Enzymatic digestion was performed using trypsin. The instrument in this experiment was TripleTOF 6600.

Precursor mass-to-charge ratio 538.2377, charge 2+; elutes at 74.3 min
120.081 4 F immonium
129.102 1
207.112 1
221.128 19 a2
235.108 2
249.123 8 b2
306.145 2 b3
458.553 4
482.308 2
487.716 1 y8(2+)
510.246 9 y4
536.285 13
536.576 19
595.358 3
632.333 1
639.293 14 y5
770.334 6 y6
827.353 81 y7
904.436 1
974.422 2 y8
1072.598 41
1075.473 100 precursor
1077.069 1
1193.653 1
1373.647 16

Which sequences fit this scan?
TFGMEGMFR
Chance of being right: 0.99
Other contenders: nothing close

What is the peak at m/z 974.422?
The signal at m/z 974.422 is annotated y8: the last 8 residues (FGMEGMFR), charge 1+.

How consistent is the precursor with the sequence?
We calculate m/z 538.2386, so the error is -1.7 ppm.

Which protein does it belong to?
Pyruvate dehydrogenase E1 component (SAMN04488487_2609, A0ABY1TB52), residues 518 to 526 (shared; other genes: 7).

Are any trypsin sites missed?
There are none.